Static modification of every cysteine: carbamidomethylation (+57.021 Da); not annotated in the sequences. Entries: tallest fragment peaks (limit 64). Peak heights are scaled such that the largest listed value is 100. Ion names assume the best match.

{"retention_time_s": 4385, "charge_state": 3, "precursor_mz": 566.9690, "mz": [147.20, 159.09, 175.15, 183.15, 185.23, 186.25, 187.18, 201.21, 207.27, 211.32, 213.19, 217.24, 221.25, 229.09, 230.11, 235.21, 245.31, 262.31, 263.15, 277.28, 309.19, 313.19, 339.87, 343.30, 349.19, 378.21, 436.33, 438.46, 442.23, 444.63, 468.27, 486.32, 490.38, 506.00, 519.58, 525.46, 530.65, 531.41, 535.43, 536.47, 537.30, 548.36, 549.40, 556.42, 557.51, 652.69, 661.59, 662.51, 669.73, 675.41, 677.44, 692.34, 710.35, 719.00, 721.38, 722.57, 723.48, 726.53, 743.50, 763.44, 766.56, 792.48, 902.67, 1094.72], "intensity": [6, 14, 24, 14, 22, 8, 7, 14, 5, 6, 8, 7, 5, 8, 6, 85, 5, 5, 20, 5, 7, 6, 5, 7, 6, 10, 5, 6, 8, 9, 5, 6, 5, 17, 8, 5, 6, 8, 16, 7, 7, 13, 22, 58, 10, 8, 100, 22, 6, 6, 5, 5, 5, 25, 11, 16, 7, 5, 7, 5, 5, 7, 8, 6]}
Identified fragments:
y1 +R: 175.15
y6: 556.42
y10 2+: 506.00
y13 2+ +PLT: 661.59
y14 2+ +D: 719.00
y15 2+ +F: 792.48
b2 +DF: 263.15
b3 +D: 378.21
y5-NH3: 442.23
a2: 235.21
y6 M+1: 557.51
Match: DFDPLTGQLRPGAGVR
Match confidence: high
Calculated monoisotopic mass: 1697.8849 Da; Explained intensity: 46%; Backbone bonds with an ion: 6 of 15; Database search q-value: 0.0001; Measured neutral mass: 1697.885 Da

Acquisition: The material is from Deinococcus radiodurans R1 = ATCC 13939 = DSM 20539. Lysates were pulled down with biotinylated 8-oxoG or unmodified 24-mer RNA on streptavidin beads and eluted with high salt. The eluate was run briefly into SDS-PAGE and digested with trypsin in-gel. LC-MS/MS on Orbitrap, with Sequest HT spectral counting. The sample: strain: R1 (ATCC 13939); material: whole-cell lysate; genotype: wild type; treatment: 8-oxoG-modified RNA bait; medium: TGY; time: harvested at OD600 0.8; extract: RNA affinity pull-down eluate. Proteolysis was carried out with trypsin. MS2 fragmentation method: HCD. The fragment scans are low resolution (about ±0.5 m/z).